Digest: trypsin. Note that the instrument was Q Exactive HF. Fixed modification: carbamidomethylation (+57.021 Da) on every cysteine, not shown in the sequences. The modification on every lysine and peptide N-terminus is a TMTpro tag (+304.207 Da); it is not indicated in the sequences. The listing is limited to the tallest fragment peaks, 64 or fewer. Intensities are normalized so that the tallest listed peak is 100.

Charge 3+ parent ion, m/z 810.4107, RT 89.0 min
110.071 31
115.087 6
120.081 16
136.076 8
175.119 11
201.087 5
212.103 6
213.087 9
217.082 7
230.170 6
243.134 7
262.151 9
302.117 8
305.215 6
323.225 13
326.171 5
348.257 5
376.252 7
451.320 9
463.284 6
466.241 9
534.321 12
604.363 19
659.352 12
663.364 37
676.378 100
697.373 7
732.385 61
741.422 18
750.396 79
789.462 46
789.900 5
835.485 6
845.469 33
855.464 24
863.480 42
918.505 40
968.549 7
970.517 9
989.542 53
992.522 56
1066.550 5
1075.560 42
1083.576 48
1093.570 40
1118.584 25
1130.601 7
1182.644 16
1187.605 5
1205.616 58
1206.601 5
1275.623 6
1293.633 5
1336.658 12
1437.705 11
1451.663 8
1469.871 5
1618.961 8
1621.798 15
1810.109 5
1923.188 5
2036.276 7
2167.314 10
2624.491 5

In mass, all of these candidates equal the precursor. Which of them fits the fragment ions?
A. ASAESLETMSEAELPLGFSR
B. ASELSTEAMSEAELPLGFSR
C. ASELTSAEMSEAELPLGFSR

ASAESLETMSEAELPLGFSR (A). Matching b and y ions: 19 for A, 13 for B and 13 for C.

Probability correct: 99%
Peak labels: 175.119 = y1, 262.151 = y2, 466.241 = y4, 676.378 = y6, 789.462 = y7, 918.505 = y8, 989.542 = y9, 1118.584 = y10, 1205.616 = y11, 1336.658 = y12, 1437.705 = y13, 376.252 = b1, 463.284 = b2, 534.321 = b3, 663.364 = b4, 750.396 = b5, 863.480 = b6, 992.522 = b7, 1093.570 = b8, 659.352 = y6-NH3, 1187.605 = y11-H2O, 732.385 = b5-H2O, 845.469 = b6-H2O, 1075.560 = b8-H2O, 1206.601 = b9-H2O, 1293.633 = b10-H2O, 348.257 = a1, 835.485 = a6, 201.087 = internal AE, 217.082 = internal ES, 243.134 = internal LE, 120.081 = imm. F, 305.215 = tag ion